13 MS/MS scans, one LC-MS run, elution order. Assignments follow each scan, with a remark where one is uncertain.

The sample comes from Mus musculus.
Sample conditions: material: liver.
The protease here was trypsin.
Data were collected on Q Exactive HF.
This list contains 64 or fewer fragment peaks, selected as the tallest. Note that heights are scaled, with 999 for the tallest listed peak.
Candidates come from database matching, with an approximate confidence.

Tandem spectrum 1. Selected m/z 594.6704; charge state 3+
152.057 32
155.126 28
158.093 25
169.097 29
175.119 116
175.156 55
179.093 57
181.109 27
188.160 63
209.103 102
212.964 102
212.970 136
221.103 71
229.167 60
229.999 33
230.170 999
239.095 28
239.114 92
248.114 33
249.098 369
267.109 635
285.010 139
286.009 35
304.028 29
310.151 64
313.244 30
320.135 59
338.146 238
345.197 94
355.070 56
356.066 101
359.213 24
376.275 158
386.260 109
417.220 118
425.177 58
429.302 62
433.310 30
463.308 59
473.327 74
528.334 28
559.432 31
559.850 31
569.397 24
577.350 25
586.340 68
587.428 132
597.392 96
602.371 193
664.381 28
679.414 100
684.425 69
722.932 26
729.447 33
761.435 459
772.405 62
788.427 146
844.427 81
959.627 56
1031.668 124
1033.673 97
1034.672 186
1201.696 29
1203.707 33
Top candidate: (ac)-SHASPAAK(tmt)PSNSK(tmt), very high
Elemental formula: C71[13C]8H130N20[15N]2O24; Mass error: +3.2 ppm
Identified fragments:
376.275,y1
463.308,y2
577.350,y3
664.381,y4
761.435,y5
559.850,y6^2
679.414,y9^2
722.932,y10^2
267.109,b2
338.146,b3
425.177,b4
249.098,b2-18
320.135,b3-18
239.114,a2
310.151,a3
597.392,internal PAAK(tmt)
230.170,cleaved tag

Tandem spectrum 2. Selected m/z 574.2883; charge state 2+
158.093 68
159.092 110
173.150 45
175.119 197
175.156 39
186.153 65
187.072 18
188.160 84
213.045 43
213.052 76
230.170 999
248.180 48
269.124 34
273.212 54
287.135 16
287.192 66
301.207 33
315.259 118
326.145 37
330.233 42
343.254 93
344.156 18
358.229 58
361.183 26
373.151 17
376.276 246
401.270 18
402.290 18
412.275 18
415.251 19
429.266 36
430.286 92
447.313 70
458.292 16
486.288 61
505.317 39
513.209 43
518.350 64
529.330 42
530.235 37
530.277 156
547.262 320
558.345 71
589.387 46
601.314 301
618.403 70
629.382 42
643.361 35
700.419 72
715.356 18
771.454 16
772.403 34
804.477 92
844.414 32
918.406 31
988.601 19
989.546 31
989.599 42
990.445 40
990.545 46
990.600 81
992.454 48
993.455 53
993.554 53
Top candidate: (tmt)-GAAGDWGER, very high
Elemental formula: C46[13C]4H75N14[15N]O16; Mass error: -0.0 ppm
Identified fragments:
175.119,y1
361.183,y3
547.262,y4
287.192,b1
358.229,b2
429.266,b3
486.288,b4
601.314,b5
844.414,b7
158.093,y1-17
287.135,y2-17
344.156,y3-17
530.235,y4-17
330.233,a2
401.270,a3
458.292,a4
373.151,internal WGE
159.092,immonium W
230.170,cleaved tag

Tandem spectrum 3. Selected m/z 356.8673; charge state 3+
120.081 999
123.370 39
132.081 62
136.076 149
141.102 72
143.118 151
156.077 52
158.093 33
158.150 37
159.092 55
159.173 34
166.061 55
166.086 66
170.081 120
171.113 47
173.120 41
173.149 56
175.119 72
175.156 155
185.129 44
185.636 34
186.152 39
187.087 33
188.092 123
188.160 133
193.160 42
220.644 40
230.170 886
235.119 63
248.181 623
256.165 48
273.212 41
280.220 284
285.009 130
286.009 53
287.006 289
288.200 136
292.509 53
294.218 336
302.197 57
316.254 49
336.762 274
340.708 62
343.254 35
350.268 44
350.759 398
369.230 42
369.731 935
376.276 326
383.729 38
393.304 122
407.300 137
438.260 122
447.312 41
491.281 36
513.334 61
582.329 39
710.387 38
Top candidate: no confident match

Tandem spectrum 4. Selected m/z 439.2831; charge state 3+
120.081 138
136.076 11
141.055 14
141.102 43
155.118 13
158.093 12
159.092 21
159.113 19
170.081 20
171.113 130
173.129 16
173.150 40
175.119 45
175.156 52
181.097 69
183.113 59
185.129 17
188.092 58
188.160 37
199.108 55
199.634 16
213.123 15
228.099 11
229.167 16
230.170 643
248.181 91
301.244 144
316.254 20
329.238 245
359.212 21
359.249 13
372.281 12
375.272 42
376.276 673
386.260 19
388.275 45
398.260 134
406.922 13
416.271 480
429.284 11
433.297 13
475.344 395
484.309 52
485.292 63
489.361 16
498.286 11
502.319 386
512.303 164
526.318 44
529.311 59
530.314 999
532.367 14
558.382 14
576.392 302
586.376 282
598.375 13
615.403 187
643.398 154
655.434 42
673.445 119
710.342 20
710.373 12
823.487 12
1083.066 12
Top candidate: (tmt)-VSNLPTVK(tmt), very high
Elemental formula: C54[13C]8H108N12[15N]2O16; Mass error: -0.2 ppm
Identified fragments:
376.276,y1
475.344,y2
576.392,y3
673.445,y4
329.238,b1
416.271,b2
530.314,b3
643.398,b4
359.249,y1-17
558.382,y3-18
655.434,y4-18
398.260,b2-18
512.303,b3-18
823.487,b6-18
301.244,a1
388.275,a2
502.319,a3
615.403,a4
171.113,internal PT-28
181.097,internal PT-18
199.108,internal PT
230.170,cleaved tag

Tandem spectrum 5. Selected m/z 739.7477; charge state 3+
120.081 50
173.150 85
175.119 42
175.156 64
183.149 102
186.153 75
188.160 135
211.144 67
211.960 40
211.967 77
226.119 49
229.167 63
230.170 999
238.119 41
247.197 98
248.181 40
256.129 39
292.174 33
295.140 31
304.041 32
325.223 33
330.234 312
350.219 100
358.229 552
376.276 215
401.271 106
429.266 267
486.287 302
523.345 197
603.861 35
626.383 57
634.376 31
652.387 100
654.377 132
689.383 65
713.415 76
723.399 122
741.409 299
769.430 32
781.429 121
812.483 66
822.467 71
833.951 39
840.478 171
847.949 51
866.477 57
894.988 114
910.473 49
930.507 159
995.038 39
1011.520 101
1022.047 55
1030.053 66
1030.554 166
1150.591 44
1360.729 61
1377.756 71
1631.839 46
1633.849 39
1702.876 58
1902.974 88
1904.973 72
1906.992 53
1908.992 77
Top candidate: (tmt)-QAGPASVPLRTEEEFK(tmt), very high
Elemental formula: C93[13C]8H163N23[15N]2O30; Mass error: +0.3 ppm
Identified fragments:
376.276,y1
523.345,y2
652.387,y3
781.429,y4
910.473,y5
1011.520,y6
1377.756,y9
689.383,y9^2
866.477,y13^2
894.988,y14^2
930.507,y15^2
358.229,b1
429.266,b2
486.287,b3
654.377,b5
741.409,b6
840.478,b7
603.861,b10^2
847.949,b14^2
634.376,y3-18
1150.591,y7-17
1360.729,y9-17
723.399,b6-18
822.467,b7-18
330.234,a1
401.271,a2
626.383,a5
713.415,a6
812.483,a7
183.149,internal PL-28
211.144,internal PL
226.119,internal AGP
238.119,internal PAS-18
256.129,internal PAS
120.081,immonium F
230.170,cleaved tag

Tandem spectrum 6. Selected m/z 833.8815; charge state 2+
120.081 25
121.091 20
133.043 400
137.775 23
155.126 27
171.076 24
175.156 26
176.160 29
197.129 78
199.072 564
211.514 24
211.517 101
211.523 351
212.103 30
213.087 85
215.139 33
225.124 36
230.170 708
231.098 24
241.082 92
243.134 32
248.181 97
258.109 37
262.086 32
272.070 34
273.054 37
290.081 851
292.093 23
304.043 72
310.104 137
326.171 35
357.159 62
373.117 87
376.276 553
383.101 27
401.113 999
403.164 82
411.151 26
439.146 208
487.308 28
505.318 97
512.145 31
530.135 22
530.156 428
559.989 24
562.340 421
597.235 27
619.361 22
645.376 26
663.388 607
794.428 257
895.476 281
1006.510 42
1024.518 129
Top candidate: no peptide assigned

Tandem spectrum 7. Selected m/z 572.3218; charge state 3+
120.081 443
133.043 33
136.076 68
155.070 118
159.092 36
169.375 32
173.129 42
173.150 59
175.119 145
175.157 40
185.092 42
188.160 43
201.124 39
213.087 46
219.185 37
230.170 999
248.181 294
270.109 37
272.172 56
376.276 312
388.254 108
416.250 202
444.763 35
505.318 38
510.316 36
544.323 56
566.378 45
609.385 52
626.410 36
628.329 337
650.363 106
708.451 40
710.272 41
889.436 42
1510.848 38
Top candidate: (tmt)-WPDFNTVVVRPR, moderate
Identified fragments:
175.119,y1
272.172,y2
626.410,y5
544.323,y9^2
650.363,y11^2
416.250,b1
628.329,b3
889.436,b5
510.316,y4-17
609.385,y5-17
708.451,y6-17
388.254,a1
173.129,internal TV-28
185.092,internal PD-28
201.124,internal TV
213.087,internal PD
120.081,immonium F
159.092,immonium W
230.170,cleaved tag

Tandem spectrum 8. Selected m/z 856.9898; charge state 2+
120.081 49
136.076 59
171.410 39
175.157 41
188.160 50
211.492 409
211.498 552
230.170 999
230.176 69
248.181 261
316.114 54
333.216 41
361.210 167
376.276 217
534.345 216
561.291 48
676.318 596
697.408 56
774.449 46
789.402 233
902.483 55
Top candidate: unassigned

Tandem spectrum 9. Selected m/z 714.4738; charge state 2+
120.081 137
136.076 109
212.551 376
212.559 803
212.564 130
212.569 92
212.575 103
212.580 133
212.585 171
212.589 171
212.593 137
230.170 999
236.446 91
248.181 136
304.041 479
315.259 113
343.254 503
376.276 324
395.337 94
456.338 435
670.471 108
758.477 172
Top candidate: unknown

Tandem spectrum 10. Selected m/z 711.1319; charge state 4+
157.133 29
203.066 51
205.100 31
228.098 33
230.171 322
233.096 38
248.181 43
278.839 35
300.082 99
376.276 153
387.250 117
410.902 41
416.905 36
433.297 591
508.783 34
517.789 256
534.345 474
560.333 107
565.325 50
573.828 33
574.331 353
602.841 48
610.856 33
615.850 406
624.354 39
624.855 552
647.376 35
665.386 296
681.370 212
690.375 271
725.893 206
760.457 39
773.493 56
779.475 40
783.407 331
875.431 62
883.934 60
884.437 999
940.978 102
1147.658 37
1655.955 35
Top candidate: unassigned

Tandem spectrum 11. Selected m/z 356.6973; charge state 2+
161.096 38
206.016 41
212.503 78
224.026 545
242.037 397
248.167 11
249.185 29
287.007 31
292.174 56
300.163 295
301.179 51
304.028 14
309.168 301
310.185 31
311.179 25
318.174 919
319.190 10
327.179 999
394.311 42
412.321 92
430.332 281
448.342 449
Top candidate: no confident match

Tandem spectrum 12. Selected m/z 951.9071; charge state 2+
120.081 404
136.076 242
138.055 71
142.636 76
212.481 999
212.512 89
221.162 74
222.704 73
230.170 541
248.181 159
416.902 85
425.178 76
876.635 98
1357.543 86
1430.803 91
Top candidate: unassigned

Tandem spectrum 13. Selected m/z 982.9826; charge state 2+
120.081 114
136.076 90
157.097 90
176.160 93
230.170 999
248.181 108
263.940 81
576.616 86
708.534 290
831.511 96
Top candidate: unknown